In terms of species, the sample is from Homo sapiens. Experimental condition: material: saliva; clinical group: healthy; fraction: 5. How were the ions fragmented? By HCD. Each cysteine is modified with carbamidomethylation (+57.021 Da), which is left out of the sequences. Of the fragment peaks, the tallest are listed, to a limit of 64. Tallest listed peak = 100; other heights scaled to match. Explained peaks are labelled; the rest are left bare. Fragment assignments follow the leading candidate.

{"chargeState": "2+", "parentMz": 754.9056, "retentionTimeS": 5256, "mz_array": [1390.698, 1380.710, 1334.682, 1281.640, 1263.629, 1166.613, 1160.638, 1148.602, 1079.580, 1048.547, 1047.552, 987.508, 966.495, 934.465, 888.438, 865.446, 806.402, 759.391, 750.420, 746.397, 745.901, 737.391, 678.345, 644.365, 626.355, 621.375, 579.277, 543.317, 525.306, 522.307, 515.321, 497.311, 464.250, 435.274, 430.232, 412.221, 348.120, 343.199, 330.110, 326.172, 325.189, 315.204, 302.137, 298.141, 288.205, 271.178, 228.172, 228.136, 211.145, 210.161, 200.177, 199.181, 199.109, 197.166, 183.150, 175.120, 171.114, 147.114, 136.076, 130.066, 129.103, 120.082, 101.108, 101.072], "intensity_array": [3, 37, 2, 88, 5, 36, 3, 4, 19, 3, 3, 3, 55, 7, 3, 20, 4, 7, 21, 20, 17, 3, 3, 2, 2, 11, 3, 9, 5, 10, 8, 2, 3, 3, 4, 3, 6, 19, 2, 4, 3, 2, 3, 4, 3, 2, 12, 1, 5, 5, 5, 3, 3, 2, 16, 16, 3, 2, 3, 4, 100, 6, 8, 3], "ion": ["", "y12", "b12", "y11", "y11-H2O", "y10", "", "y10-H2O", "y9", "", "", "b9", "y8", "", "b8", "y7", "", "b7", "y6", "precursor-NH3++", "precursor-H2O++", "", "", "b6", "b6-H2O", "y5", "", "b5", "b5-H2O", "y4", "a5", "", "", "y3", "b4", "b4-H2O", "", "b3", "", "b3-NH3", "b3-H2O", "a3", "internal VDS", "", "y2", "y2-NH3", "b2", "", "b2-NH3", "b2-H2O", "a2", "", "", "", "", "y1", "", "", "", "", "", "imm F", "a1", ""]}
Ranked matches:
- KVDSLTDEVSFLR [99%]
Intensity explained: 72%
Protein match: Keratin, type II cytoskeletal 2 oral (KRT76, Q01546)
Location: 307-319
Measured neutral mass: 1507.797 Da